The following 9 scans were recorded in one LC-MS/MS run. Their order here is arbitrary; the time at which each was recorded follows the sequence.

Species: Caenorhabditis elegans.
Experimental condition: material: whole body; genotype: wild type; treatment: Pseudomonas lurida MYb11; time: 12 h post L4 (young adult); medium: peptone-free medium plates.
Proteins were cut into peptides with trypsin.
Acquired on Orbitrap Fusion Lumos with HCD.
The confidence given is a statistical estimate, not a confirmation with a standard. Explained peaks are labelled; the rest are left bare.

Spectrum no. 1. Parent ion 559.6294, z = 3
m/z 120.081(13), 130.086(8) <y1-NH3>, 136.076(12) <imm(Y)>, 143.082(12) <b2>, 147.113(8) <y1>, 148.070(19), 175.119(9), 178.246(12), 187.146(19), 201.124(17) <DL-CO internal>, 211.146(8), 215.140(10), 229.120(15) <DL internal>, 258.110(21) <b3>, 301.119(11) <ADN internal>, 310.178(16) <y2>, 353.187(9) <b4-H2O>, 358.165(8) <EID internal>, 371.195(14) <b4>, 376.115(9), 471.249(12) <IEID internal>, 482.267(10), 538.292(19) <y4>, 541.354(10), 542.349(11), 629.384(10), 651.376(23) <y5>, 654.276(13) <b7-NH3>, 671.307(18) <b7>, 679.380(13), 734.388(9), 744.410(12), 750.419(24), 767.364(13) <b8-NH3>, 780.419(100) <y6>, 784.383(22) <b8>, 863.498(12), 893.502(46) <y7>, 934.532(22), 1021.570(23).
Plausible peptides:
- AADLADNLIEIDLYK - 0.99
RT (min): 146.7

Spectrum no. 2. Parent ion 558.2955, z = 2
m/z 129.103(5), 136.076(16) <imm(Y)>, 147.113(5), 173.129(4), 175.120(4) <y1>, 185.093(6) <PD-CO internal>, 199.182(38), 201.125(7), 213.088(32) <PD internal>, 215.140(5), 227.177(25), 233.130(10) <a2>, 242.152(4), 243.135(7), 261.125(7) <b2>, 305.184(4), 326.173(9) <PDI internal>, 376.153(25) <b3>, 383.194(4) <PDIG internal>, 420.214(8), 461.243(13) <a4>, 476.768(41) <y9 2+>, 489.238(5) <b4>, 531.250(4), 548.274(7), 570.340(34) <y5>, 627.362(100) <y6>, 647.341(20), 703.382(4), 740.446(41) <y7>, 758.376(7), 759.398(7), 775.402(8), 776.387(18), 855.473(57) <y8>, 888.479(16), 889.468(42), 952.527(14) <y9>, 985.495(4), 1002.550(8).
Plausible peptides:
- YPDIGPINAR - 0.99
RT (min): 92.0

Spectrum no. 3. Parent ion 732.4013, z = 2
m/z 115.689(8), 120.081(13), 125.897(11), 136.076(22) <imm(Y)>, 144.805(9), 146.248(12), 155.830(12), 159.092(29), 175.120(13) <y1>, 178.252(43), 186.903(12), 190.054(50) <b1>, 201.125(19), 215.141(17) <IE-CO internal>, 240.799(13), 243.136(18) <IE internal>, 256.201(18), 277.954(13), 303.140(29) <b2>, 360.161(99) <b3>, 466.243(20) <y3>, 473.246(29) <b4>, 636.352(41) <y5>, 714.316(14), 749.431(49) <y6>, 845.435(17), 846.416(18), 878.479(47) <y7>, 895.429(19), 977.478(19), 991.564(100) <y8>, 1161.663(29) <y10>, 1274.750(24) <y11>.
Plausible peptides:
- (+42.01)-M(+15.99)LGIIELGIQYR - 0.99
RT (min): 161.7

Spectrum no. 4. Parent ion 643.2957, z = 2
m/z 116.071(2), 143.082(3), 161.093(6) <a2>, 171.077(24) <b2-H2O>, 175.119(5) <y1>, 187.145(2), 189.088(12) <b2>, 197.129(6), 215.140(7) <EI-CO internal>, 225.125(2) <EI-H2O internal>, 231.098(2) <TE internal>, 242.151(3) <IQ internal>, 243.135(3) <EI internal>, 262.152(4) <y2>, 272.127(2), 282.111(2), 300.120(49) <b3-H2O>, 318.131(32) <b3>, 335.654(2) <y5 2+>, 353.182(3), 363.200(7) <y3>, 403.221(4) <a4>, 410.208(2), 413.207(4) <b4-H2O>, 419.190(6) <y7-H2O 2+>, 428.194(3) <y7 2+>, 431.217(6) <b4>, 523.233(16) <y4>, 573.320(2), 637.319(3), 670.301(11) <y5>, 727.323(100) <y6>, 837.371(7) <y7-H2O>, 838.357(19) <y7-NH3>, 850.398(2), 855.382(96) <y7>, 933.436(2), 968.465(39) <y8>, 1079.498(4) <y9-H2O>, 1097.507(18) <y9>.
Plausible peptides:
- STEIQGFC(+57.02)TSR - 0.99
RT (min): 69.0

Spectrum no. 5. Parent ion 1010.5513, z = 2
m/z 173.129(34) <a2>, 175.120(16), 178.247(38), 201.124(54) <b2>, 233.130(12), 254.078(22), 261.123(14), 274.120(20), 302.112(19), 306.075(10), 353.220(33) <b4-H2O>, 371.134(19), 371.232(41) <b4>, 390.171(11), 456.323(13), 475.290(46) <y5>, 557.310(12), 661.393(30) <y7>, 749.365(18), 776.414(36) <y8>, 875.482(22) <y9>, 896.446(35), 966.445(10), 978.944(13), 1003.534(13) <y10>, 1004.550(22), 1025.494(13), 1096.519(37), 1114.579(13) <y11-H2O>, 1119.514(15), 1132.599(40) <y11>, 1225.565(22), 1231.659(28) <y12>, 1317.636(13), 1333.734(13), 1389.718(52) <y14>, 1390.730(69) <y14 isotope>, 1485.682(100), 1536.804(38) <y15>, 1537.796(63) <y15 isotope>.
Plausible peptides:
- TVLGIFGTVEQVDSVTGGLK - 0.99
Looks chimeric with: DWSFPYEAEFGFQGGQR/2 at m/z 1010.94, with y1 at 175.120, b2 at 302.112, y8 at 896.446, y10 at 1096.519, y11 at 1225.565, y13 at 1485.682
RT (min): 153.0

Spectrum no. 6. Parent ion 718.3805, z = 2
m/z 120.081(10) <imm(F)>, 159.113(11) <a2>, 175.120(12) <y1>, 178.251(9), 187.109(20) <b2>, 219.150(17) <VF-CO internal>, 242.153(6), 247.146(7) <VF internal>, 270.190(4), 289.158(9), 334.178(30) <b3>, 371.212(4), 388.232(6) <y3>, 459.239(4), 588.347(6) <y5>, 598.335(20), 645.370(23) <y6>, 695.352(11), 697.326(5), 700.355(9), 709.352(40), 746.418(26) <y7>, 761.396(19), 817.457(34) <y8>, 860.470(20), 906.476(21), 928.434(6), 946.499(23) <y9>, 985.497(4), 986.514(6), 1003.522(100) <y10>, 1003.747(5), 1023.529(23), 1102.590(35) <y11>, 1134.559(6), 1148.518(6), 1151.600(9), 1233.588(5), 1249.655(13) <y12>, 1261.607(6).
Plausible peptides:
- SVFVGEATGTVVNR - 0.99
RT (min): 91.4

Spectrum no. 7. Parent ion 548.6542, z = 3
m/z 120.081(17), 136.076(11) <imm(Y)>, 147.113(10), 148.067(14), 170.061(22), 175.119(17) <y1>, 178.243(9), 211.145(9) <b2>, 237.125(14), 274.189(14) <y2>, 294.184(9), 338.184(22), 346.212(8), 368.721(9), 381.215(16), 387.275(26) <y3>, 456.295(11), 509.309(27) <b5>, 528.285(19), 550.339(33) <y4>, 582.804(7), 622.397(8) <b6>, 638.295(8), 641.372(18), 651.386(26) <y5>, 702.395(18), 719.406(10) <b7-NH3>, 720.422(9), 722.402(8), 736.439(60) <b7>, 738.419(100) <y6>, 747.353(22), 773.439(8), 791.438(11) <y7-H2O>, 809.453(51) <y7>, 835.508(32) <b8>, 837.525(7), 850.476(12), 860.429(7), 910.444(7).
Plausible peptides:
- LPLGQLNVASTYLVR - 0.99
RT (min): 137.4

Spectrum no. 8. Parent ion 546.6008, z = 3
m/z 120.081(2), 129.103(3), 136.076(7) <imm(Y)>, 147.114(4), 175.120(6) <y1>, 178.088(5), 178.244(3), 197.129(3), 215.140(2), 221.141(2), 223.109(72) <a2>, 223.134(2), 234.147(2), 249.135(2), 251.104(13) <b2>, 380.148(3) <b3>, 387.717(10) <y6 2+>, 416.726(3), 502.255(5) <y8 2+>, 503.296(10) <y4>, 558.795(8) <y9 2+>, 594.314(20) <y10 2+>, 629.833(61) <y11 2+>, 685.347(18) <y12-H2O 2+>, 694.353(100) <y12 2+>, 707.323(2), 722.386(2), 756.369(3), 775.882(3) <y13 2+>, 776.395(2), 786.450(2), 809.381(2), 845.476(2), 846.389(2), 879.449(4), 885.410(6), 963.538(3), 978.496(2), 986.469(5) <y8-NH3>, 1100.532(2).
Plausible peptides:
- SYEAALNDRDSQIR - 0.99
RT (min): 64.6

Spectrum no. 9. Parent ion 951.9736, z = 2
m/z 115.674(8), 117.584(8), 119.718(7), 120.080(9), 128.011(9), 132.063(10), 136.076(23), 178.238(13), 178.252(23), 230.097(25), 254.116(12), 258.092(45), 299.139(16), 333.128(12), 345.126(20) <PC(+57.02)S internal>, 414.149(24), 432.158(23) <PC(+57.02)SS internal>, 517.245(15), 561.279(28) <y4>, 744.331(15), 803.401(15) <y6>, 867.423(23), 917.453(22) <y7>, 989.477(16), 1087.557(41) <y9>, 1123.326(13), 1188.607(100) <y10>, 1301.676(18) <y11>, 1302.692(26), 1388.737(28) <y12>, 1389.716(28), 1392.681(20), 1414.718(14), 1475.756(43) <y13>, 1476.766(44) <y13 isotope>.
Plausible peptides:
- AVPC(+57.02)SSITGLNLEAWRE - 0.99
RT (min): 132.6